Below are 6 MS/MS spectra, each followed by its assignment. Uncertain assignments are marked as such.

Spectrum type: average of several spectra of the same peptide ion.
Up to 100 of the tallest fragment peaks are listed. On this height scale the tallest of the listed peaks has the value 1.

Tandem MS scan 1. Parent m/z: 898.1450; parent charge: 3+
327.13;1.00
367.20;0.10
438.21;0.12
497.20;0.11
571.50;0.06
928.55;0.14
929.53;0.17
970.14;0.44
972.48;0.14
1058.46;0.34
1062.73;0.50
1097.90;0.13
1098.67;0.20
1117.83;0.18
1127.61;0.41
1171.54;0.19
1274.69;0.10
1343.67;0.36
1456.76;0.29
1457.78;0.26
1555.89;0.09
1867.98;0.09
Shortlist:
1. IVNIGAAN[+0.9840]APSQVLATLSGHYGPVWR (confidence 65%)
2. IVN[+0.9840]IGAANAPSQVLATLSGHYGPVWR (confidence 20%)
3. IVNIGAANAPSQ[+0.9840]VLATLSGHYGPVWR (confidence 5%)
Localization is not certain.
Interpreted peaks (first sequence): 1058.46 y9, 1171.54 y10, 1343.67 y12, 1456.76 y13, 1555.89 y14, 1867.98 y17, 970.14 y18^2, 1062.73 y20^2, 1098.67 y21^2, 327.13 b3, 497.20 b5, 1457.78 y13+i

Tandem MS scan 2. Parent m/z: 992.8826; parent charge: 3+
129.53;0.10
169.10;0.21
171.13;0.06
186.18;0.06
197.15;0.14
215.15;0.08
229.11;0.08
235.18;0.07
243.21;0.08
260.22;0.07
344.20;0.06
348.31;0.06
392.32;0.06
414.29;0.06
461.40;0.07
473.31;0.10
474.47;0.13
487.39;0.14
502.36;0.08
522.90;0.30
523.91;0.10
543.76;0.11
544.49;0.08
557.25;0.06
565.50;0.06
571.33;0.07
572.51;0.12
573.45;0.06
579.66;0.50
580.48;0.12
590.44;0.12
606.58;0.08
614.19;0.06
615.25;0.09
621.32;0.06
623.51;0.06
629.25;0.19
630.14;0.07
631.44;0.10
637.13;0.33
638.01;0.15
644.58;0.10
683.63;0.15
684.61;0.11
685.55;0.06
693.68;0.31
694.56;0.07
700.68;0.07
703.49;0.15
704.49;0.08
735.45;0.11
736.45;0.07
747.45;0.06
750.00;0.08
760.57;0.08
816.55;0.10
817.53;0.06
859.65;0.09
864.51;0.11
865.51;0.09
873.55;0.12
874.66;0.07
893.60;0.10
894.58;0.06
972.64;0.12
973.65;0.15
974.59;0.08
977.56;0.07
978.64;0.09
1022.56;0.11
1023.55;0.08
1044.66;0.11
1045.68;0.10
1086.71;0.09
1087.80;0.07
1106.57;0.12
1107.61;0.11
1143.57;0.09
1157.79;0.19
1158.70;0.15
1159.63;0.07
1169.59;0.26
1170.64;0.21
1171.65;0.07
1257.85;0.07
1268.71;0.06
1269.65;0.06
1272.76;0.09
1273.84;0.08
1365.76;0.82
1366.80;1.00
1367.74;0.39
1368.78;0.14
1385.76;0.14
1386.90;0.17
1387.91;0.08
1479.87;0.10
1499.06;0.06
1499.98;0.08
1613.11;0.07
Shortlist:
1. IPHLLELGVNAVELLPVFEFDELELK (confidence 99%)
Bonds covered: 19 of 25; Residues whose order the peaks leave open: I1-H3, L5-E6, F20-D21, L23-E24, L25-K26
Interpreted peaks: 260.22 y2, 502.36 y4, 631.44 y5, 893.60 y7, 1022.56 y8, 1169.59 y9, 1268.71 y10, 1365.76 y11, 683.63 y11^2, 348.31 b3, 461.40 b4, 703.49 b6, 816.55 b7, 873.55 b8, 972.64 b9, 1086.71 b10, 1157.79 b11, 579.66 b11^2, 629.25 b12^2, 1385.76 b13, 693.68 b13^2, 1499.06 b14, 750.00 b14^2, 243.21 y2-NH3, 704.49 b6+i, 817.53 b7+i, 874.66 b8+i, 894.58 y7+i, 1023.55 y8+i, 1087.80 b10+i, 1158.70 b11+i, 1170.64 y9+i, 1269.65 y10+i

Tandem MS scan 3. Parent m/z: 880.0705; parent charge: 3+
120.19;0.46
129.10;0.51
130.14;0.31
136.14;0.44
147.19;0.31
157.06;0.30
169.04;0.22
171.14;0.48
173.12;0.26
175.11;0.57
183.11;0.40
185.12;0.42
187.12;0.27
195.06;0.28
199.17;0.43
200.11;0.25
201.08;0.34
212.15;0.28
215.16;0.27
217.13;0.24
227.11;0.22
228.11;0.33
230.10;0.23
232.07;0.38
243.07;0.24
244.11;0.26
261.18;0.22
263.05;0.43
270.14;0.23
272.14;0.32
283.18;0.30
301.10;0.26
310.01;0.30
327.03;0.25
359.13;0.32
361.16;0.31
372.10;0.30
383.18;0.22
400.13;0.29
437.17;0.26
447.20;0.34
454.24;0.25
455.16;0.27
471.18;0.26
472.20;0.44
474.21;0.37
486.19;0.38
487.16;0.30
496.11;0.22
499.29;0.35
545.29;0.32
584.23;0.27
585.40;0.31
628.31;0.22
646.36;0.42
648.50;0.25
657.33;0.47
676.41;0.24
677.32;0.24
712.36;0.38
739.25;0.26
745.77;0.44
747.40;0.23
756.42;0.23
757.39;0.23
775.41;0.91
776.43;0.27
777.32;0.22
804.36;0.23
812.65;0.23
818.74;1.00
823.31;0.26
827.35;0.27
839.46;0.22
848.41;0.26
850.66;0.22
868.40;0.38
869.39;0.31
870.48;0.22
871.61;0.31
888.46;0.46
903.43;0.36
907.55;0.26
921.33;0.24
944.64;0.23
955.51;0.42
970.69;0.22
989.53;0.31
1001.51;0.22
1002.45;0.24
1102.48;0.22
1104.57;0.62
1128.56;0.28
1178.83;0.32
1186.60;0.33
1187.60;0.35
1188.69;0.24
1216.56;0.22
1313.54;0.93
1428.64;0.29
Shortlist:
1. GDGVAVEAGM[+15.9949]PTSGAAM[+15.9949]DTIETALEGR (confidence 98%)
Bonds covered: 18 of 26; Residues whose order the peaks leave open: G1-D2, V4-A5, P11-M17
Interpreted peaks: 175.11 y1, 232.07 y2, 361.16 y3, 474.21 y4, 545.29 y5, 646.36 y6, 775.41 y7, 888.46 y8, 989.53 y9, 1104.57 y10, 868.40 y17^2, 970.69 y19^2, 173.12 b2, 230.10 b3, 400.13 b5, 499.29 b6, 628.31 b7, 756.42 b9, 903.43 b10, 157.06 y1-H2O, 215.16 y2-NH3, 212.15 b3-H2O, 301.10 a4, 776.43 y7+i

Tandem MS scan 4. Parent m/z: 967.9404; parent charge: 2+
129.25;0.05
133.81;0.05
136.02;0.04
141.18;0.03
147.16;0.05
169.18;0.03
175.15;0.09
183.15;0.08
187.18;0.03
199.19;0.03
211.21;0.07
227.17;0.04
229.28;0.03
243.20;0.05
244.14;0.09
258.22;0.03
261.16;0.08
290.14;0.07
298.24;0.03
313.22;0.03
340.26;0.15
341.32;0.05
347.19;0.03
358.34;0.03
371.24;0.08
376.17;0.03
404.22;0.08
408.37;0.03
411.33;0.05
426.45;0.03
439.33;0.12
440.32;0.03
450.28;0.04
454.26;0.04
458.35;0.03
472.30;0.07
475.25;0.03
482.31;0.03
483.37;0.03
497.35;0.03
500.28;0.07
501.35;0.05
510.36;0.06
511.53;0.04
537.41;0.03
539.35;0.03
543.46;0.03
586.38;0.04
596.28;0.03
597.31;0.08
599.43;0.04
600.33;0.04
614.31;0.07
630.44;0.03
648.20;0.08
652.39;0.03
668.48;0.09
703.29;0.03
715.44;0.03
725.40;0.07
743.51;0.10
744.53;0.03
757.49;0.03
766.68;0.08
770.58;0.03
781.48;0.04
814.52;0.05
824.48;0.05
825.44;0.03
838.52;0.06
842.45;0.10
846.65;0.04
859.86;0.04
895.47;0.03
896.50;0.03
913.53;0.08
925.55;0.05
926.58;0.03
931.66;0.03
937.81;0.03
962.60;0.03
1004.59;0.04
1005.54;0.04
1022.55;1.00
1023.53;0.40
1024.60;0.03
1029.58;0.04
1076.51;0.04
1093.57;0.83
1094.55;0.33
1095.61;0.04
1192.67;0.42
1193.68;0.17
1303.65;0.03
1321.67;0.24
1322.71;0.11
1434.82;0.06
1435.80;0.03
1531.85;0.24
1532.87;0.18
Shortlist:
1. GGEC[+57.0215]PLEVAPSGLAFC[+57.0215]DR (confidence 99%)
Bonds covered: 15 of 17; Residues whose order the peaks leave open: G1-E3
Interpreted peaks: 175.15 y1, 290.14 y2, 450.28 y3, 597.31 y4, 668.48 y5, 781.48 y6, 838.52 y7, 925.55 y8, 1022.55 y9, 1093.57 y10, 1192.67 y11, 1321.67 y12, 1434.82 y13, 1531.85 y14, 766.68 y14^2, 244.14 b3, 404.22 b4, 614.31 b6, 743.51 b7, 842.45 b8, 913.53 b9, 1004.59 y9-H2O, 1076.51 y10-NH3, 1303.65 y12-H2O, 596.28 b6-H2O, 725.40 b7-H2O, 824.48 b8-H2O, 895.47 b9-H2O, 376.17 a4, 586.38 a6, 715.44 a7, 814.52 a8, 744.53 b7+i, 926.58 y8+i, 1023.53 y9+i, 1094.55 y10+i, 1193.68 y11+i, 1322.71 y12+i, 1435.80 y13+i, 1532.87 y14+i

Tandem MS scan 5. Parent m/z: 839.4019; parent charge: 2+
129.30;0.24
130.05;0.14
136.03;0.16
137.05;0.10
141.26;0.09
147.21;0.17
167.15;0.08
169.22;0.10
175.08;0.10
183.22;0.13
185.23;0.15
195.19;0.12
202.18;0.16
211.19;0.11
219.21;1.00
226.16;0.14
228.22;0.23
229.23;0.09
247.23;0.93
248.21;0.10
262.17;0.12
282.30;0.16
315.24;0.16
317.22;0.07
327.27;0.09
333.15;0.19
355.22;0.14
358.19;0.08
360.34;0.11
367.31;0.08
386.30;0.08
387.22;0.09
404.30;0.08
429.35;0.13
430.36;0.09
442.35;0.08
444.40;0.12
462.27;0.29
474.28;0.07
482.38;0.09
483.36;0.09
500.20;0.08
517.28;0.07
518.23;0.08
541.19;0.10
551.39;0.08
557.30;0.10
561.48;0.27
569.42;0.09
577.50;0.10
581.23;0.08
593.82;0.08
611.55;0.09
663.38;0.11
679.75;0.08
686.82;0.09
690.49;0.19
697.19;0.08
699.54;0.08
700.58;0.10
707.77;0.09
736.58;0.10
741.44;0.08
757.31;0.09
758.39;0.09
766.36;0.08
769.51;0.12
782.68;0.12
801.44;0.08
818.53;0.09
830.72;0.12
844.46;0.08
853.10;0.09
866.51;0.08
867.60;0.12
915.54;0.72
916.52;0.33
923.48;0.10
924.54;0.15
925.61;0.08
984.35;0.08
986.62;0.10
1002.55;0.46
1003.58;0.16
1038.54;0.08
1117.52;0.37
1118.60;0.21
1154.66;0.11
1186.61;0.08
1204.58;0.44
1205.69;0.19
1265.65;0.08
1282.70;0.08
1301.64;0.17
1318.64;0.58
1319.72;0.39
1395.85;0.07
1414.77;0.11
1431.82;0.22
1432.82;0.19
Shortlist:
1. FVINSDSPQEVEADK (confidence 99%)
Bonds covered: 12 of 14; Residues whose order the peaks leave open: F1-V2, E10-V11
Interpreted peaks: 147.21 y1, 262.17 y2, 333.15 y3, 462.27 y4, 690.49 y6, 818.53 y7, 915.54 y8, 1002.55 y9, 1117.52 y10, 1204.58 y11, 1318.64 y12, 1431.82 y13, 247.23 b2, 360.34 b3, 474.28 b4, 315.24 y3-H2O, 801.44 y7-NH3, 1186.61 y11-H2O, 1301.64 y12-NH3, 219.21 a2, 561.48 y5 or b5, 830.72 precursor-H2O^2, 916.52 y8+i, 1003.58 y9+i, 1118.60 y10+i, 1205.69 y11+i, 1319.72 y12+i, 1432.82 y13+i

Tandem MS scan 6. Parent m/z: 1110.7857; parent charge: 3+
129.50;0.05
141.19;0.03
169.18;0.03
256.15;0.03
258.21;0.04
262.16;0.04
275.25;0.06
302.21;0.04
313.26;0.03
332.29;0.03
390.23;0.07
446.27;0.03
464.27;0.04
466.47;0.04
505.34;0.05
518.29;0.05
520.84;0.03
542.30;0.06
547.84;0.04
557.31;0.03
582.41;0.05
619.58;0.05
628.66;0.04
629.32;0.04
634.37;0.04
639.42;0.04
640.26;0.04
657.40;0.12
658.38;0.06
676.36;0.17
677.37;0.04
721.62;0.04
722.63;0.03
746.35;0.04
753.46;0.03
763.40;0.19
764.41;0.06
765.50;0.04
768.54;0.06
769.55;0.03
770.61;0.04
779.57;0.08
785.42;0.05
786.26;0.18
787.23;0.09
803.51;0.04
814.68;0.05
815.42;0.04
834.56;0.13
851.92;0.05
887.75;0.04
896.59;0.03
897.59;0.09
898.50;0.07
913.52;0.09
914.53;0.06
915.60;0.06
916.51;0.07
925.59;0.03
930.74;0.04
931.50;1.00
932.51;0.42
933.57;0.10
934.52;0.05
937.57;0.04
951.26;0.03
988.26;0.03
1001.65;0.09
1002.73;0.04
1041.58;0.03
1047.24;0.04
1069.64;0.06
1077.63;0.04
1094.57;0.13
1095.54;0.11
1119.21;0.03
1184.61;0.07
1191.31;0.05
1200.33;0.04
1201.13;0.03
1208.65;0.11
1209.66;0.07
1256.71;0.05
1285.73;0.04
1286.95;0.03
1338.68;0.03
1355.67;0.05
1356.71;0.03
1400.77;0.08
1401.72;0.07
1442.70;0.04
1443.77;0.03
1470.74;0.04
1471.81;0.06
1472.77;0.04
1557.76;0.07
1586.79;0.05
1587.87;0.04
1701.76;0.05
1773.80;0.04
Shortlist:
1. GSPAIRGEEGDDTDADDASDFN[+0.9840]YPASGNDDQK (confidence 99%)
Bonds covered: 19 of 31; Residues whose order the peaks leave open: G1-A4, I5-R6, G10-D11, A15-D16, A18-N22, G27-N28, Q31-K32
Interpreted peaks: 275.25 y2, 390.23 y3, 505.34 y4, 676.36 y6, 763.40 y7, 834.56 y8, 931.50 y9, 1094.57 y10, 547.84 y10^2, 815.42 y15^2, 313.26 b4, 582.41 b6, 639.42 b7, 768.54 b8, 897.59 b9, 1069.64 b11, 1184.61 b12, 1285.73 b13, 1400.77 b14, 1586.79 b16, 1701.76 b17, 1119.21 b22^2, 258.21 y2-NH3, 746.35 y7-NH3, 913.52 y9-H2O, 1338.68 y12-H2O, 1208.65 y23-H2O^2, 937.57 b10-NH3, 677.37 y6+i, 764.41 y7+i, 769.55 b8+i, 932.51 y9+i, 1095.54 y10+i, 1401.72 b14+i, 1587.87 b16+i

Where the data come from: The sample material stems from Zea mays. Tandem mass spectra were obtained by HCD. Low-resolution MS/MS; allow 0.5 m/z on fragment masses.